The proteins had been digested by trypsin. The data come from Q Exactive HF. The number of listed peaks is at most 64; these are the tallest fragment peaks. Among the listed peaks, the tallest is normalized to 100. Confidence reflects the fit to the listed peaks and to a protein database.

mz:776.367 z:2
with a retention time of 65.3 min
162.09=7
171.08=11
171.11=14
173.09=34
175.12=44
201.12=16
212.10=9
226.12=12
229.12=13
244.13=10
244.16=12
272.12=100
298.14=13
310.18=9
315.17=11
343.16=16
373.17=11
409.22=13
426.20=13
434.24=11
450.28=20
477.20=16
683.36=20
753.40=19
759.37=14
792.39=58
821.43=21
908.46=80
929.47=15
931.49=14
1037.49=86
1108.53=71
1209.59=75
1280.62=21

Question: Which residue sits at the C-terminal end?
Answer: Lysine [K].

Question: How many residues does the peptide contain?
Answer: It contains 15 residues.

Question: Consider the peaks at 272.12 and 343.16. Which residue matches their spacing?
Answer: A gap of 71.04 fits alanine (A), residue mass 71.04.

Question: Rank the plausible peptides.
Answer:
- GDVATAESANADRFK | 90%

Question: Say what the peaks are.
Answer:
272.12 b3
1037.49 y9
908.46 y8
1209.59 y11
1108.53 y10
173.09 internal AT
821.43 y7
1280.62 y12
450.28 y3
343.16 b4
171.11 internal VA
426.20 b5-H2O
315.17 a4
373.17 internal ATAE
244.13 a3

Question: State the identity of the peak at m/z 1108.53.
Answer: That peak, m/z 1108.53, is y10: the last 10 residues (AESANADRFK), charge 1+.

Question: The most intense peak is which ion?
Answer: Peak m/z 272.12 -> b3: the first 3 residues (GDV), charge 1+.